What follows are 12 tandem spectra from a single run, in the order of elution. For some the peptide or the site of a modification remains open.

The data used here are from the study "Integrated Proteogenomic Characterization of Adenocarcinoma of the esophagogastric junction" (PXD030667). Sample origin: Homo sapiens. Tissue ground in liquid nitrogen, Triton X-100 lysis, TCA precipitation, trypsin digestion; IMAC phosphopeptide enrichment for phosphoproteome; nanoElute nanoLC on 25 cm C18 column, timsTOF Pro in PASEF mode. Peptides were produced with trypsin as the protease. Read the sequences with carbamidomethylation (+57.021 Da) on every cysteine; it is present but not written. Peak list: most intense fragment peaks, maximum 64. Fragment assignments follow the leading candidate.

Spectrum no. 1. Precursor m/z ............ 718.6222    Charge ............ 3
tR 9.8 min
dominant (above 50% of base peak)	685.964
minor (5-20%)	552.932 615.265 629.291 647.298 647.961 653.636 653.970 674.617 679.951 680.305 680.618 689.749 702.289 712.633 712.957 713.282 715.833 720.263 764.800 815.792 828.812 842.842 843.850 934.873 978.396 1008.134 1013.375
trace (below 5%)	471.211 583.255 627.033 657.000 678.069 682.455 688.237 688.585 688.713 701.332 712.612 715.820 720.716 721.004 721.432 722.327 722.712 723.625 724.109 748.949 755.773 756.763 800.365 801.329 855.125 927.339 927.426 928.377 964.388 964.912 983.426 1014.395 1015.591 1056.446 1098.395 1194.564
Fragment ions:
- 583.255: b5
- 629.291: y11-H3PO4 2+
- 685.964: p-H3PO4 3+
- 689.749: b12-NH3 2+
- 701.332: b7-H3PO4
- 712.633: p-H2O 3+
- 712.957: p-NH3 3+
- 755.773: b13 2+
- 828.812: b15-H3PO4 2+
- 842.842: y14 2+
- 928.377: b8
- 964.388: y17-H3PO4 2+
- 1013.375: y17 2+
- 1056.446: b9
- 1098.395: y9
Suggested sequence: KSSS(ph)ISEEKGDS(ph)DDEKPR (tentative) or KS(ph)SSISEEKGDS(ph)DDEKPR (speculative) or KSS(ph)SISEEKGDS(ph)DDEKPR (speculative) or KSSSIS(ph)EEKGDS(ph)DDEKPR (speculative)
These differ only in where the modification sits.

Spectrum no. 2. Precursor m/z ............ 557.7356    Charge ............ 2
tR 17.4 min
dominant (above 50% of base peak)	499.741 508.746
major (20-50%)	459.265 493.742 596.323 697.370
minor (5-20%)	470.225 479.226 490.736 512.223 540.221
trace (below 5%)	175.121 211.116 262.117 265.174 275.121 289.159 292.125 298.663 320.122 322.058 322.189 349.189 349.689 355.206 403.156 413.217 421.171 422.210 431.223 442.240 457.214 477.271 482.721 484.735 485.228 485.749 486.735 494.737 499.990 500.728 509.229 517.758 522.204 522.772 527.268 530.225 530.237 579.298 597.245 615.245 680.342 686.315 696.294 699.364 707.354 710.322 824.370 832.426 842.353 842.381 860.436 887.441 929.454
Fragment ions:
- 175.121: y1
- 289.159: y2
- 298.663: y5 2+
- 320.122: b3-H3PO4
- 349.189: y6 2+
- 421.171: b4-H3PO4
- 422.210: y7-NH3 2+
- 442.240: y4-NH3
- 459.265: y4
- 508.746: p-H3PO4 2+
- 579.298: y5-NH3
- 596.323: y5
- 615.245: b6-H3PO4
- 680.342: y6-NH3
- 697.370: y6
- 842.381: b8-H3PO4
- 860.436: y7
- 929.454: y8-H2O
Suggested sequence: S(ph)SYTHGLNR (fair) or SS(ph)YTHGLNR (speculative)
These differ only in where the modification sits.

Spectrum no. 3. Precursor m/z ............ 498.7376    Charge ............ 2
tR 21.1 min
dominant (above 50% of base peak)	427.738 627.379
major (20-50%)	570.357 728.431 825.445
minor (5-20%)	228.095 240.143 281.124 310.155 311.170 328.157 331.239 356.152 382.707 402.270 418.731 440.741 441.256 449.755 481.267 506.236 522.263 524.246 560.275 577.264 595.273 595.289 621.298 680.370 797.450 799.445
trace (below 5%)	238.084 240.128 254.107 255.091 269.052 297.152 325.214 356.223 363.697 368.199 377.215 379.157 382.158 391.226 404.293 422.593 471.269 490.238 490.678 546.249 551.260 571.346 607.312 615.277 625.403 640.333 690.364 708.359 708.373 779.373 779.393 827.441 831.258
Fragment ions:
- 269.052: b2
- 297.152: int(GAPA)
- 311.170: int(APAA)
- 331.239: y3
- 402.270: y4
- 449.755: p-H3PO4 2+
- 570.357: y6
- 627.379: y7
- 728.431: y8
- 797.450: y9-H3PO4
Suggested sequence: TS(ph)TGAPAAIK (fair) or T(ph)STGAPAAIK (speculative)
These differ only in where the modification sits.

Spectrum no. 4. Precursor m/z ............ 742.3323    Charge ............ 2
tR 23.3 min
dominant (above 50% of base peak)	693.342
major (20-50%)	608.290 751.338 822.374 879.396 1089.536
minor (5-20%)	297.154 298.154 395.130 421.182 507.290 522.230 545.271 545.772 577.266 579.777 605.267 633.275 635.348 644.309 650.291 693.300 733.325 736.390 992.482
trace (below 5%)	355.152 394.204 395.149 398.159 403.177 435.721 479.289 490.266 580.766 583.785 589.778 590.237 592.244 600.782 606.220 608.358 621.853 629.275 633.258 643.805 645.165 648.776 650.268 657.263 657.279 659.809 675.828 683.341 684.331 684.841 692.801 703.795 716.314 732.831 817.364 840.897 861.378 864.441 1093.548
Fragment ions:
- 297.154: b3-H3PO4
- 394.204: b4-H3PO4
- 395.130: b3
- 507.290: b5-H3PO4
- 545.271: y10 2+
- 600.782: y11-NH3 2+
- 605.267: b5
- 693.342: y6
- 733.325: p-H2O 2+
- 879.396: y8
- 992.482: y9
- 1089.536: y10
Suggested sequence: S(ph)VQPLADEDSKSK (good)
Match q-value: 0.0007

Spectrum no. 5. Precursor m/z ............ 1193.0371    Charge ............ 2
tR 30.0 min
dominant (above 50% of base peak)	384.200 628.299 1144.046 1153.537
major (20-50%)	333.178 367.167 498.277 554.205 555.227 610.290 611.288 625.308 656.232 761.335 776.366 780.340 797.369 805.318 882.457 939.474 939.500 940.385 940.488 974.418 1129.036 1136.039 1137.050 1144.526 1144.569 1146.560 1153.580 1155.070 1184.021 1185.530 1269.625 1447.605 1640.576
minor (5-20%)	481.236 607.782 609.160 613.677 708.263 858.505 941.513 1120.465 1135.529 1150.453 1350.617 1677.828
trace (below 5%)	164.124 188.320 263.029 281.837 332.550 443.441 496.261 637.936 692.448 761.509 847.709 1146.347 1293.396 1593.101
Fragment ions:
- 384.200: b4-H3PO4
- 481.236: y4-NH3
- 610.290: b6-H3PO4
- 625.308: y13-H2O 2+
- 708.263: b6
- 805.318: b7
- 882.457: y8
- 939.500: y9
- 1144.046: p-H3PO4 2+
- 1184.021: p-H2O 2+
- 1677.828: y17
Suggested sequence: TRGS(ph)PEPSPEAAADGPTVSPPER (tentative) or T(ph)RGSPEPSPEAAADGPTVSPPER (speculative)
These differ only in where the modification sits.

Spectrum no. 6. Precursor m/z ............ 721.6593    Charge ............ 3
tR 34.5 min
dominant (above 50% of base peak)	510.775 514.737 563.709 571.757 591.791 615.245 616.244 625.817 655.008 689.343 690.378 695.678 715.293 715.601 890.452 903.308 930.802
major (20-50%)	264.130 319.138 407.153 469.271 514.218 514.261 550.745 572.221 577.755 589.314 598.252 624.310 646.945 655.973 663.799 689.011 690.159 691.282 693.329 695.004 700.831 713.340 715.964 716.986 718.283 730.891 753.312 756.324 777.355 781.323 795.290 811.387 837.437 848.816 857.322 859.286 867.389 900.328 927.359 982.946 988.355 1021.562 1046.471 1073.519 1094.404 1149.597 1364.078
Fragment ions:
- 264.130: y4 2+
- 510.775: y9 2+
- 563.709: b9-NH3 2+
- 571.757: b10-H3PO4 2+
- 572.221: b9 2+
- 624.310: y5
- 625.817: y11 2+
- 689.011: p-H3PO4 3+
- 689.343: p-H3PO4 3+ 13C
- 693.329: y6-H2O
- 890.452: y15 2+
- 1149.597: y10
Suggested sequence: S(ph)ESPFRETEPLVSPHQDK (tentative) or SES(ph)PFRETEPLVSPHQDK (speculative)
These differ only in where the modification sits.

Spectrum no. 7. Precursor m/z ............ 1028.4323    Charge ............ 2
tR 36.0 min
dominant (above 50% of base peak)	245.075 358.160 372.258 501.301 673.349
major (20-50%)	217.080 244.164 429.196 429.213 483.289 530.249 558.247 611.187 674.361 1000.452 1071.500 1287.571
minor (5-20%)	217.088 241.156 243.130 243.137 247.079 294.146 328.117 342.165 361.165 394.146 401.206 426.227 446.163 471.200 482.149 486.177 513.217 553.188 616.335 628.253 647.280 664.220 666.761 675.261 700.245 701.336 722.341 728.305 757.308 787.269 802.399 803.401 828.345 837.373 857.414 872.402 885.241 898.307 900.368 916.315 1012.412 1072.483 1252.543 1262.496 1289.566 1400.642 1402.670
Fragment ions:
- 217.080: a2
- 244.164: y2
- 245.075: b2
- 358.160: b3
- 372.258: y3
- 429.196: b4
- 483.289: y4-H2O
- 501.301: y4
- 558.247: b5
- 616.335: y5
- 673.349: y6
- 802.399: y7
- 857.414: y16-H3PO4 2+
- 1000.452: y9-H3PO4
- 1071.500: y10-H3PO4
- 1287.571: y12-H3PO4
- 1400.642: y13-H3PO4
Suggested sequence: DELAELSEAES(ph)EGDEKPK (good)

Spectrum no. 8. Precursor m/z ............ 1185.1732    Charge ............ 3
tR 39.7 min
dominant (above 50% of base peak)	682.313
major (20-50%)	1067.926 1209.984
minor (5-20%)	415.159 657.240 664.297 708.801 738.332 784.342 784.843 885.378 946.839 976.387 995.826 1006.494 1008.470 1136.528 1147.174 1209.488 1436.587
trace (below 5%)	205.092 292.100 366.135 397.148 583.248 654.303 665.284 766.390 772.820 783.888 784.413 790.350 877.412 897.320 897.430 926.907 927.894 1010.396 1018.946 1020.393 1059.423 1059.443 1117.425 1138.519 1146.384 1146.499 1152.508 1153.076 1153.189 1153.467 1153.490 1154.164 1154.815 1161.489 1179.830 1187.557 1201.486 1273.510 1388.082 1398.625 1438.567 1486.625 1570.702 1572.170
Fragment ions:
- 397.148: b5-H2O
- 415.159: b5
- 583.248: b7
- 664.297: b8-H2O
- 665.284: b8-NH3
- 682.313: b8
- 885.378: y15 2+
- 926.907: y16-H3PO4 2+
- 1006.494: y9
- 1008.470: b11
- 1010.396: y17-H2O 2+
- 1018.946: y18-H3PO4 2+
- 1059.423: y18-NH3 2+
- 1067.926: y18 2+
- 1136.528: b12
- 1152.508: p-H3PO4 3+
- 1209.488: y21 2+
- 1209.984: y21 2+ 13C
- 1273.510: y22 2+
- 1388.082: y24 2+
- 1436.587: y25 2+
Suggested sequence: GGQGDPAVPTQQPADPST(ph)PEQQNS(ph)PSGSEQFVR (fair) or GGQGDPAVPTQQPADPS(ph)TPEQQNS(ph)PSGSEQFVR (speculative)
These differ only in where the modification sits.

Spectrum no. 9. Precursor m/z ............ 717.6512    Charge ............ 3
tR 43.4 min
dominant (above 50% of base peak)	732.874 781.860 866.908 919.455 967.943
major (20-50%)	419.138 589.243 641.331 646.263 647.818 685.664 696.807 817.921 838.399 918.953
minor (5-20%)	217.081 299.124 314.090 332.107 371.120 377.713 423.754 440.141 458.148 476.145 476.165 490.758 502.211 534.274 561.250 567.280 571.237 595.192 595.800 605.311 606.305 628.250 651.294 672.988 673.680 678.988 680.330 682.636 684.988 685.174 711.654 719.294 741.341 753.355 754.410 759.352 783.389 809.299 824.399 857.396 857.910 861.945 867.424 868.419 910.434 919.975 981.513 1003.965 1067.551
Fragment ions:
- 217.081: b2
- 314.090: b3-H2O
- 332.107: b3
- 377.713: y6 2+
- 419.138: b4
- 458.148: b5-H2O
- 476.165: b5
- 490.758: y8 2+
- 534.274: y9 2+
- 561.250: a6
- 571.237: b6-H2O
- 589.243: b6
- 628.250: b7-H2O
- 641.331: y5
- 646.263: b7
- 647.818: y12-H3PO4 2+
- 684.988: p-H3PO4 3+
- 696.807: y12 2+
- 711.654: p-H2O 3+
- 732.874: y14-H3PO4 2+
- 741.341: b8-H2O
- 753.355: y13 2+
- 754.410: y6
- 759.352: b8
- 781.860: y14 2+
- 817.921: y16-H3PO4 2+
- 838.399: y15 2+
- 857.910: y16-H2O 2+
- 866.908: y16 2+
- 910.434: y17 2+
- 918.953: y18-H3PO4 2+
- 967.943: y18 2+
- 1067.551: y9
Suggested sequence: SEDSGIGLSAS(ph)SPELSEHLR (fair) or SEDSGIGLS(ph)ASSPELSEHLR (speculative) or SEDSGIGLSASS(ph)PELSEHLR (speculative)
These differ only in where the modification sits.

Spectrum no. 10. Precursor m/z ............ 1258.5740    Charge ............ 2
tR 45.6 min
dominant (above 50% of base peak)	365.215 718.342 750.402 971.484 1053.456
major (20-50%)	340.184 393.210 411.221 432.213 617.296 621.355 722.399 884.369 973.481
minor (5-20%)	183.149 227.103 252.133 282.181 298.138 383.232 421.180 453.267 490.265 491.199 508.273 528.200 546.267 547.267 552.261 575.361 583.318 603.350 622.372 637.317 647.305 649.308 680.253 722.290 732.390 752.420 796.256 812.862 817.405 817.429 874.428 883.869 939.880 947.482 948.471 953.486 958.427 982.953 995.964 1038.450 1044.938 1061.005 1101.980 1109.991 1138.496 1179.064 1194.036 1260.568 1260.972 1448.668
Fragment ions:
- 227.103: b2
- 282.181: int(PAL)
- 298.138: b3
- 340.184: int(PLE)
- 393.210: b4-H2O
- 411.221: b4
- 432.213: y4
- 453.267: int(LPLE)
- 490.265: b5-H2O
- 508.273: b5
- 528.200: int(PDSGGN)
- 546.267: y5
- 552.261: int(PLEPD)
- 603.350: b6-H2O
- 617.296: y6
- 621.355: b6
- 718.342: y7
- 722.399: a7
- 732.390: b7-H2O
- 750.402: b7
- 817.405: y8
- 874.428: y9
- 883.869: y18 2+
- 884.369: y18 2+ 13C
- 939.880: y19-NH3 2+
- 953.486: y10-H2O
- 971.484: y10
- 1044.938: y21-NH3 2+
- 1053.456: y21 2+
- 1061.005: y22-H3PO4 2+
- 1109.991: y22 2+
- 1138.496: y11
- 1194.036: y24 2+
- 1260.568: b13-NH3
Suggested sequence: EPALPLEPDSGGNTS(ph)PGVTANGEAR (good)
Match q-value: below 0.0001

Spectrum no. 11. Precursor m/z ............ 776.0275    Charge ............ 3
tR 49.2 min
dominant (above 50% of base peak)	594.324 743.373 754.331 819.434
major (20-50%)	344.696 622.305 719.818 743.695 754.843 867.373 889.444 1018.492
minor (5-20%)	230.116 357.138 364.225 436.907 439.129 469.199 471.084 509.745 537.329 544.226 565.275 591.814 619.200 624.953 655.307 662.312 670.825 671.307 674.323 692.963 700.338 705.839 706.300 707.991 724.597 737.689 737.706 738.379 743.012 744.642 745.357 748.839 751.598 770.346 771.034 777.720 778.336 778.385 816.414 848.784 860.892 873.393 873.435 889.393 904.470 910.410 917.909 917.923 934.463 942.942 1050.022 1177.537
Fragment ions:
- 469.199: int(PQEGG)
- 509.745: y9 2+
- 594.324: b5
- 622.305: y11 2+
- 743.373: p-H3PO4 3+
- 754.331: y13 2+
- 819.434: b7
- 889.444: y8
- 917.909: b17-H2O 2+
- 934.463: b18-H3PO4 2+
- 1018.492: y9
Suggested sequence: LHLETPQPS(ph)PQEGGSVDIWR (good)
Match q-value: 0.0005

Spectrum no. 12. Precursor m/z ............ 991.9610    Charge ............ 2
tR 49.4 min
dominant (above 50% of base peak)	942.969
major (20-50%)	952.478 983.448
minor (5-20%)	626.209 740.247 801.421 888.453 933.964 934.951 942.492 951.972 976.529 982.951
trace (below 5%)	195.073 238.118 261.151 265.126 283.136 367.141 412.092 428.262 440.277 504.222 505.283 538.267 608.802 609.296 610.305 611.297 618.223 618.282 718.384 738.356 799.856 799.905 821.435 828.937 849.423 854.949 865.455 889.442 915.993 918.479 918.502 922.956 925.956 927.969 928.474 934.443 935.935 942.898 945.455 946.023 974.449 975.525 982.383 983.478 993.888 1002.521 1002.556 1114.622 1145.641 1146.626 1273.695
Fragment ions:
- 428.262: y4
- 626.209: b5
- 740.247: b6
- 801.421: y7
- 888.453: y8
- 942.969: p-H3PO4 2+
- 982.383: b8
- 982.951: p-H2O 2+
- 983.448: p-NH3 2+
- 1114.622: y10
Suggested sequence: RGS(ph)MNNELLSPEFGPVR (good)
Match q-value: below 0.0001